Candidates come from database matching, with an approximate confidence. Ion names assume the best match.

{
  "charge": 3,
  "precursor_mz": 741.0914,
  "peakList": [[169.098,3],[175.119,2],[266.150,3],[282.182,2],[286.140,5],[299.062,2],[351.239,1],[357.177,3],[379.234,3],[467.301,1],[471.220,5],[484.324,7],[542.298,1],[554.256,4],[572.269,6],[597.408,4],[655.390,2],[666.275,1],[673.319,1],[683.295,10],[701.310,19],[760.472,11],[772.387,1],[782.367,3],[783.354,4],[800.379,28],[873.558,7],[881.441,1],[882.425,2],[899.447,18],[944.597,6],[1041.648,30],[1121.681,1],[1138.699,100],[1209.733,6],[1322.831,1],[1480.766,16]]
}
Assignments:
169.098  internal-AP
175.119  y1
266.150  internal-APP
282.182  internal-IAP
286.140  b2
357.177  b3
379.234  internal-IAPP
467.301  y4-NH3
471.220  b4
484.324  y4
542.298  internal-PPALY
554.256  b5-H2O
572.269  b5
597.408  y5
673.319  a6
683.295  b6-H2O
701.310  b6
760.472  y6
772.387  a7
782.367  b7-H2O
783.354  b7-NH3
800.379  b7
873.558  y7
881.441  b8-H2O
882.425  b8-NH3
899.447  b8
944.597  y8
1041.648  y9
1121.681  y10-NH3
1138.699  y10
1209.733  y11
1322.831  y12
Candidate: (cam)-LDANTEVVIAPPALYLPLVR, probability 65%; alternatively LD(cam)ANTEVVIAPPALYLPLVR, probability 5%; alternatively something else, probability 30%
Positional isomers that this scan does not fully resolve.

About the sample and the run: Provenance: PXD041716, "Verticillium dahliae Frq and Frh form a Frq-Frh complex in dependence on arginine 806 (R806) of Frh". Sample source (organism): Verticillium dahliae JR2. Experimental condition: strain: JR2; material: mycelium; medium: simulated xylem medium; time: 2 days; extract: GFP pull-down eluate. The sample was digested using trypsin. Spectra from Q Exactive HF. Peaks come from MaxQuant's processed lists, in which most multiply charged fragments are given as 1+.